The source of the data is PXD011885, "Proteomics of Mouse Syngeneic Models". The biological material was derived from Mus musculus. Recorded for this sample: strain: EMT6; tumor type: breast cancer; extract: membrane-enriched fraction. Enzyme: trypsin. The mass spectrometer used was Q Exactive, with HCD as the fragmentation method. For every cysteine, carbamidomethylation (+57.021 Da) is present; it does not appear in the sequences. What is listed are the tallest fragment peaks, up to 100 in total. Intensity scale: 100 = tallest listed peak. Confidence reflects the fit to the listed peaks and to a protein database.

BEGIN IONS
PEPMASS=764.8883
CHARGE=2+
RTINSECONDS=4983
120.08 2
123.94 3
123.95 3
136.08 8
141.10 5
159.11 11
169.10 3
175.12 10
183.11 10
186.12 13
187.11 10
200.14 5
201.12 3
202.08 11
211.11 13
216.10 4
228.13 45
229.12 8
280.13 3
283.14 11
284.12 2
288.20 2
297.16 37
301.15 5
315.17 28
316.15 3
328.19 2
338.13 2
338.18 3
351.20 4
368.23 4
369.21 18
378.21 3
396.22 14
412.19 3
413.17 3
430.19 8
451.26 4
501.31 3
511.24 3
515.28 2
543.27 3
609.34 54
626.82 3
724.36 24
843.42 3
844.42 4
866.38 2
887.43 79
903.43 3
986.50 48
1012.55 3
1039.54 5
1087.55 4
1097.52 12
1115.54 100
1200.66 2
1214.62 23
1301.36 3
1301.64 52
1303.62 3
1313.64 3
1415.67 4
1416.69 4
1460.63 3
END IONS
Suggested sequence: INSVEVYDGTLYR (prob. 99%)
PTMs: none; Calculated mass: 1527.7569 Da; Error: +3.3 ppm; Bonds covered: 11 of 12; Source protein: Inactive tyrosine-protein kinase 7 (Ptk7, Q8BKG3); Location: 460-472; Measured neutral mass: 1527.762 Da
Annotated peaks: y1 = 175.12, y2 = 338.18, y3 = 451.26, y5 = 609.34, y6 = 724.36, y7 = 887.43, y8 = 986.50, y9 = 1115.54, y10 = 1214.62, y11 = 1301.64, y12 = 1415.67, b2 = 228.13, b3 = 315.17, b5 = 543.27, y9-18 = 1097.52, b2-17 = 211.11, b3-18 = 297.16, b4-18 = 396.22, a2 = 200.14, a5 = 515.28, SV-28 internal = 159.11, SV-18 internal = 169.10, SV internal = 187.11, VE-28 internal = 201.12, NS internal = 202.08, VE internal = 229.12, NSV-18 internal = 283.14, NSV internal = 301.15, SVE internal = 316.15, VEV internal = 328.19, NSVE internal = 430.19, immonium Y = 136.08